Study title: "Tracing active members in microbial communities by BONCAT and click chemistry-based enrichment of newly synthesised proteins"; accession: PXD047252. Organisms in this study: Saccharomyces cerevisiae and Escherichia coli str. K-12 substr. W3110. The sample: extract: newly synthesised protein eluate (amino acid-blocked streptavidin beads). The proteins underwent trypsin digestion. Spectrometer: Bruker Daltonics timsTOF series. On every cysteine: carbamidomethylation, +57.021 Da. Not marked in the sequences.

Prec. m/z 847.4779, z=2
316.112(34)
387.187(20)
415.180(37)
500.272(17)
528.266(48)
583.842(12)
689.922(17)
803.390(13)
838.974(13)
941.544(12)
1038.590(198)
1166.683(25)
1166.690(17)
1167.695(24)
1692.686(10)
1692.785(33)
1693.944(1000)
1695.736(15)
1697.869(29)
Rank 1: AEDVLKPGTADILVPR (fairly confident)
Modified residues: none
Chemical formula: C75H128N20O24
Theoretical neutral mass: 1692.9410 Da
Precursor error: +0.1 ppm
Intensity explained: 92%
Bonds covered: 5 of 15
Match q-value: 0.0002
Taxon: Escherichia coli
Precursor neutral mass: 1692.941 Da
Peptide ends: one end was not made by the enzyme
Annotated peaks:
| m/z | ion |
|---|---|
| 316.112 | b_3+ |
| 387.187 | a_4+ |
| 415.180 | b_4+ |
| 500.272 | a_5+ |
| 528.266 | b_5+ |
| 583.842 | y_11++ |
| 689.922 | y_13++ |
| 838.974 | precursor-NH3++ |
| 941.544 | y_9+ |
| 1038.590 | y_10+ |
| 1166.690 | y_11+ |
| 1167.695 | y_11+ 13C |
| 1693.944 | precursor+ |